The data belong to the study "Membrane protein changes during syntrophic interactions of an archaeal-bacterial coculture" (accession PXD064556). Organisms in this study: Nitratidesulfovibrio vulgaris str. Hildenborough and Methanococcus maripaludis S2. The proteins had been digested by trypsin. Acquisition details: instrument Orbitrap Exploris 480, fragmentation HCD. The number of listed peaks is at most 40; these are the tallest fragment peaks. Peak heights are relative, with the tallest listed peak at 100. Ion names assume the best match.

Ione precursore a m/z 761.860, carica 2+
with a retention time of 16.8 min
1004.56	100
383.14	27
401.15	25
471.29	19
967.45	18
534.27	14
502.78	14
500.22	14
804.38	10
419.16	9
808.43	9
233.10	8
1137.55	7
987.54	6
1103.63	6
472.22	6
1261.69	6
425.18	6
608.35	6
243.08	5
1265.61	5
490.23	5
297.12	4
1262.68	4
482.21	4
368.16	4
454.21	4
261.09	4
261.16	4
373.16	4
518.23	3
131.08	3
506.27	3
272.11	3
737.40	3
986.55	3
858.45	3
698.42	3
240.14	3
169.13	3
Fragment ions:
967.45 y8
804.38 y7
1137.55 y10
425.18 b5-H2O
1265.61 y12
297.12 b3-H2O
368.16 b4-H2O
Likeliest peptide: EQGAGIYGQNMAQR
Match probability: 0.90
Modifications: none; Theoretical neutral mass: 1521.6994 Da; Intensity explained: 14%; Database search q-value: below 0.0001; Source protein: Membrane protein (MMP0792, Q6LZ37); Taxon: Methanococcus maripaludis; Observed mass: 1521.705 Da; Order not shown by the fragments: E1-Q2, G3-A4, G5-I6, G8-R14
Probably co-isolated: EMGTVPVAEHPLNK (2+, m/z 761.39): b2 261.09, y2 261.16, b4 419.16, y4 471.29, b5 518.23, y5 608.35, y6 737.40, y7 808.43, y9 1004.56, y12 1261.69